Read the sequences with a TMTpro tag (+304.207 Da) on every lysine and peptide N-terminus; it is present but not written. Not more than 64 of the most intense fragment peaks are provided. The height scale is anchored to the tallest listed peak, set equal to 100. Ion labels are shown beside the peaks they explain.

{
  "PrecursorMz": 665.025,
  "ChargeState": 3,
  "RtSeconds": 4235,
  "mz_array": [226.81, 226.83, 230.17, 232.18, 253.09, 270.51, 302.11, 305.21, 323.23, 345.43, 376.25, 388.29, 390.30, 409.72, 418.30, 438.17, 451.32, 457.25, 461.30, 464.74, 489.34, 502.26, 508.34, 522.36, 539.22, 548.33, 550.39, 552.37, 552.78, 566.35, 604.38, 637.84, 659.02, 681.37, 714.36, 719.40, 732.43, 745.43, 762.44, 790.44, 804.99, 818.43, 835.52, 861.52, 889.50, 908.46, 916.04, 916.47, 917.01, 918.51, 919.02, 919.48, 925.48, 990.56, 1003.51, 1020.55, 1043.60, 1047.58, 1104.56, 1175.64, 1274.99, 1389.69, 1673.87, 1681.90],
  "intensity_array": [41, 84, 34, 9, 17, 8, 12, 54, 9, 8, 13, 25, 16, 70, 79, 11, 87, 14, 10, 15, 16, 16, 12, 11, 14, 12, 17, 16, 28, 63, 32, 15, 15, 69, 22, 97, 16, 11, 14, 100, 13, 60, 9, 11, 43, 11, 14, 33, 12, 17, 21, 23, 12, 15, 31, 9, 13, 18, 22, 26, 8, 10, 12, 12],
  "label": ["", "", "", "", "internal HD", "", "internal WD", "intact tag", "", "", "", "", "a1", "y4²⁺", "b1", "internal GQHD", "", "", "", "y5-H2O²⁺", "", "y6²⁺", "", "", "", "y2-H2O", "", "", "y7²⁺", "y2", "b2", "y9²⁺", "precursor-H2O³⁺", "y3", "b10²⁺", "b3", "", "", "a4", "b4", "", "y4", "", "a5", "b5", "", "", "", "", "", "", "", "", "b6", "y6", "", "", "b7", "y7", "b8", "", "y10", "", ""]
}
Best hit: LWDAVTGQHDKD
Assignment confidence: 0.99
PTMs: only the fixed ones | Chemical formula: C76[13C]14H139N19[15N]4O27 | Calculated monoisotopic mass: 1992.0562 Da | Cleavages seen: 10 of 11 | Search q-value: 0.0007 | Precursor neutral mass: 1992.053 Da | Order not fixed by the main ion series: K11-D12

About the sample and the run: The digestion used trypsin. Source instrument: Orbitrap Fusion Lumos.